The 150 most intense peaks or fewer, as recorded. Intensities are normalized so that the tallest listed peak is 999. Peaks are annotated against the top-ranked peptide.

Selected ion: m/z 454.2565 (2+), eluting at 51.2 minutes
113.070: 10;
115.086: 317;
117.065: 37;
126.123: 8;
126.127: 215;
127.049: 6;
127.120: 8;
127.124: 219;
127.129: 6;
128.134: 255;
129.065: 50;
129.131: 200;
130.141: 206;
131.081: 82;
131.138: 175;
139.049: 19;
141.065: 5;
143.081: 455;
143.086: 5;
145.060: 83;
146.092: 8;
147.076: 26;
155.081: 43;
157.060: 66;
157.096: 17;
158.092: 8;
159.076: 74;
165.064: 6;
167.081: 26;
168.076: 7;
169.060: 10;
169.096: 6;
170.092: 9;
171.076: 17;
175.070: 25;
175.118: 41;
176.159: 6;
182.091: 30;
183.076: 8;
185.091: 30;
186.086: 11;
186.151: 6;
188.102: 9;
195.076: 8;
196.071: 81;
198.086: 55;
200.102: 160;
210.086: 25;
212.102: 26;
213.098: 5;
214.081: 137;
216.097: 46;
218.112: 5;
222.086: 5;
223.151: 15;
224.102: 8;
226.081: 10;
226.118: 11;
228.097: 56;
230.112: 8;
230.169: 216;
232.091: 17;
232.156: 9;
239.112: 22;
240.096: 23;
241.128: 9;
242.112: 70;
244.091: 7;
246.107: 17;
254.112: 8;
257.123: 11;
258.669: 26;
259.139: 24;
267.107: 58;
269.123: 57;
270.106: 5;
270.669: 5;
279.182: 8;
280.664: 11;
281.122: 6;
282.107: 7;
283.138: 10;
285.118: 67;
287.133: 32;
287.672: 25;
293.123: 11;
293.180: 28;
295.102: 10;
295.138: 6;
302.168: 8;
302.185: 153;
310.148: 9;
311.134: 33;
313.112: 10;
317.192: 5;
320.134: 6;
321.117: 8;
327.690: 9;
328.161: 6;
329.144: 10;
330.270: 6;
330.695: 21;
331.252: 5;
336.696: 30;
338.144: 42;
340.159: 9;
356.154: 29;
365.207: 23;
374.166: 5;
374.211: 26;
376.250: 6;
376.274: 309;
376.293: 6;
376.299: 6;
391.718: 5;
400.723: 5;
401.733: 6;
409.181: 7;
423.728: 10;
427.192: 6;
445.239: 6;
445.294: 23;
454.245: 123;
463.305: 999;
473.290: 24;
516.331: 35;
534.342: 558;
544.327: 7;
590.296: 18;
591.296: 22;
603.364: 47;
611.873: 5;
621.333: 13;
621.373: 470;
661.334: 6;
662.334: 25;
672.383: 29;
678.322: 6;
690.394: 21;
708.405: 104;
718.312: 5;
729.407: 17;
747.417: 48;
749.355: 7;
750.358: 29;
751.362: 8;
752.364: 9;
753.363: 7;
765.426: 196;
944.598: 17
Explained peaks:
ion	m/z
y1	376.274
y2	463.305
y3	534.342
y4	621.373
y5	708.405
y6	765.426
b2	143.081
b3	200.102
b4	287.133
b5	374.166
y2-H2O	445.294
y3-H2O	516.331
y4-H2O	603.364
y4-H2O++	302.185
y5-H2O	690.394
y6-H2O	747.417
y6-H2O++	374.211
b3-H2O	182.091
b4-H2O	269.123
b5-H2O	356.154
b6-H2O	427.192
a2	115.086
a4	259.139
int(GS-CO)	117.065
int(GS-H2O)	127.049
int(AG)	129.065
int(SA-CO)	131.081
int(SA-H2O)	141.065
int(GS)	145.060
int(SS-CO)	147.076
int(SS-H2O)	157.060
int(SA)	159.076
int(SS)	175.070
int(AGS-H2O)	198.086
int(GSS-H2O)	214.081
int(AGS)	216.097
int(SSA-H2O)	228.097
int(GSS)	232.091
int(SSA)	246.107
intact tag	230.169
reporter	126.123
reporter	126.127
reporter	127.120
reporter	127.124
reporter	127.129
reporter	128.134
reporter	129.131
reporter	130.141
reporter	131.138
Interpretation: AAGSSASK(tmt) (0.99)
Molecular formula: C34[13C]4H67N10[15N]O14
Mass error: +1.2 ppm
Matched intensity: 80%
Measured neutral mass: 906.498 Da
Order taken from the database: none

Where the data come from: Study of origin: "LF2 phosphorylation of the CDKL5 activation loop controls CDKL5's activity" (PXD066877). Sample origin: Chlamydomonas reinhardtii. Cleaved with trypsin. For these spectra the fragmentation method was HCD.